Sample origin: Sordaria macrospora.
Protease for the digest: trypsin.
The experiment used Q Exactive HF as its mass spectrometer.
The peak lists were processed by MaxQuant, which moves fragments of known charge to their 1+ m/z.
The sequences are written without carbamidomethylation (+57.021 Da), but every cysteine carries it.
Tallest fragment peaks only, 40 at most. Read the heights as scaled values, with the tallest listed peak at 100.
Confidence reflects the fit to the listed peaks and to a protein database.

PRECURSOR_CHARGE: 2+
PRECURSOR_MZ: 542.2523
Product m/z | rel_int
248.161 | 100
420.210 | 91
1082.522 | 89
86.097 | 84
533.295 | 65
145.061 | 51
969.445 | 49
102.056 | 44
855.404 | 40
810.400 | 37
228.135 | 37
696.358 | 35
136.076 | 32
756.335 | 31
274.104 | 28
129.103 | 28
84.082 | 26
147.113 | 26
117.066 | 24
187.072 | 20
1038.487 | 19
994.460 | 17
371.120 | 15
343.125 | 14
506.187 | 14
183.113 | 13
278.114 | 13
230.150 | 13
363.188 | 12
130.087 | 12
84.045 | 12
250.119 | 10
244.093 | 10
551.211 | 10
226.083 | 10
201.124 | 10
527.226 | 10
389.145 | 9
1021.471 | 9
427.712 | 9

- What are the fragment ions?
  147.11 (y1 +K), 248.16 (y2 +T), 363.19 (y3 +D), 420.21 (y4 +G), 533.30 (y5 +I), 696.36 (y6 +Y), 810.40 (y7 +N), 145.06 (b2 +SG), 274.10 (b3 +E), 551.21 (b5 +NY), 129.10 (y1-H2O), 130.09 (y1-NH3), 230.15 (y2-H2O), 371.12 (b4-NH3), 117.07 (a2), 187.07 (internal GE), 226.08 (internal EN-H2O), 244.09 (internal EN), 250.12 (internal NY-CO), 278.11 (internal NY), 84.05 (Imm-E-H2O), 84.08 (Imm-K-NH3), 86.10 (Imm-L/I), 102.06 (Imm-E), 136.08 (Imm-Y)

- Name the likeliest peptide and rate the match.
  - SGENYIGDTK: confident, 99%